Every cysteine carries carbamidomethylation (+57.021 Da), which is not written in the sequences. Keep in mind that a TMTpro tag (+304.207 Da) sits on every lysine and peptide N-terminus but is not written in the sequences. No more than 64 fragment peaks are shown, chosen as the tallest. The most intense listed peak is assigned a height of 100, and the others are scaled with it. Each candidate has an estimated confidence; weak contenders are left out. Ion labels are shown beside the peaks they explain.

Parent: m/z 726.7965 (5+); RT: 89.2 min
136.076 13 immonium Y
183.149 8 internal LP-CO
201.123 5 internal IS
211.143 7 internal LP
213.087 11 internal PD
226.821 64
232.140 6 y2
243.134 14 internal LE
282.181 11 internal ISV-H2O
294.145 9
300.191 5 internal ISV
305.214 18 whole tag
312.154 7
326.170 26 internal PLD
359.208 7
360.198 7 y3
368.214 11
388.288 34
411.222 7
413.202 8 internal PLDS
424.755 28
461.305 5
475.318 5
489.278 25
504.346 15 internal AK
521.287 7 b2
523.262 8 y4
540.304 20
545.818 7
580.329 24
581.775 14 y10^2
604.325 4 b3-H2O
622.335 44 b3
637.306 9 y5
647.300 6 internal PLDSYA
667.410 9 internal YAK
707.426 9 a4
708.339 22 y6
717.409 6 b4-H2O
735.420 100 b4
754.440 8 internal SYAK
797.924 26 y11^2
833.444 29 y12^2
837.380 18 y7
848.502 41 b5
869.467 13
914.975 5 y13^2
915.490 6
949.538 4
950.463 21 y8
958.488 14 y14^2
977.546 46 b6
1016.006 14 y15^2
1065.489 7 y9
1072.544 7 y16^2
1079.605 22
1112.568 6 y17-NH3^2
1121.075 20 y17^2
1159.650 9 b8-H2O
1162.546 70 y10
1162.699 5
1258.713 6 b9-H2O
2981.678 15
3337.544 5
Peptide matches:
  TDTLLEISVLPLDSYAKPDIEANYQGR (prob. 99%)
Calculated mass: 3628.9485 Da; Bonds covered: 21 of 26; Precursor neutral mass: 3628.946 Da; Order not fixed by the main ion series: T1-D2, I7-L10, G26-R27

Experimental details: Digestion enzyme: trypsin. Instrument | Orbitrap Fusion Lumos.